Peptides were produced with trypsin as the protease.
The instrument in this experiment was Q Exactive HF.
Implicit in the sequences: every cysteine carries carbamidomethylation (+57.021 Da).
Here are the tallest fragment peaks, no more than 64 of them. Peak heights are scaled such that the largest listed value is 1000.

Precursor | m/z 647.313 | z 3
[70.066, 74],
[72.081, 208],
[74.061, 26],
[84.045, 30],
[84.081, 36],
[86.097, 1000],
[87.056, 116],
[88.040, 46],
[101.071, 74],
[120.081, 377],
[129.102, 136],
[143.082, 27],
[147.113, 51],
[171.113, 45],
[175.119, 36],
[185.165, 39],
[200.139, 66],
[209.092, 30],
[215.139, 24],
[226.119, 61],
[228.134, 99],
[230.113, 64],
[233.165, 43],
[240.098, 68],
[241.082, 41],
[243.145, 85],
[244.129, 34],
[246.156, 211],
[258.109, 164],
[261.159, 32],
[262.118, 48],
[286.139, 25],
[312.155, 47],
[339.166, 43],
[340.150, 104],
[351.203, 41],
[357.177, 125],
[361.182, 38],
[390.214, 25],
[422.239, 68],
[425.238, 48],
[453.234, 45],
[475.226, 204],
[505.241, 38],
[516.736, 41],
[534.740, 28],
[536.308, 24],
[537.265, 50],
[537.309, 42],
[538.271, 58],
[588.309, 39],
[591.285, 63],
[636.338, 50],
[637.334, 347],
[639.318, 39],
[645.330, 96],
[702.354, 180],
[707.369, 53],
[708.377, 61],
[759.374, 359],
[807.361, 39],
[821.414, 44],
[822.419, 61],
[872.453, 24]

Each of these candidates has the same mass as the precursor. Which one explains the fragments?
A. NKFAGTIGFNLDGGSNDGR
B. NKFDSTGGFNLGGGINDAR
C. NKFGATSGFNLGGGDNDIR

Choice B, NKFDSTGGFNLGGGINDAR. Ion matches (b and y): 3 for A, 15 for B and 3 for C.

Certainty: high
Fragment assignments: T immonium at 74.061 | K-NH3 immonium at 84.081 | L/I immonium at 86.097 | a1 at 87.056 | D immonium at 88.040 | F immonium at 120.081 | int. LG at 171.113 | y1 at 175.119 | int. NL-CO at 200.139 | b2-NH3 at 226.119 | int. NL at 228.134 | b2 at 243.145 | y2 at 246.156 | int. FN at 262.118 | y3 at 361.182 | b3 at 390.214 | y4 at 475.226 | b4 at 505.241 | b10^2 at 534.740 | y5 at 588.309 | b11^2 at 591.285 | y6 at 645.330 | y7 at 702.354 | y8 at 759.374 | b8 at 807.361 | y9 at 872.453
Apparently also in the isolation window: QEVINAVDAGFK (2+, m/z 645.84): y1 at 147.113 | b2 at 258.109 | y3 at 351.203 | b3 at 357.177 | y4 at 422.239 | y5 at 537.265 | y6 at 636.338 | y7 at 707.369 | y8 at 821.414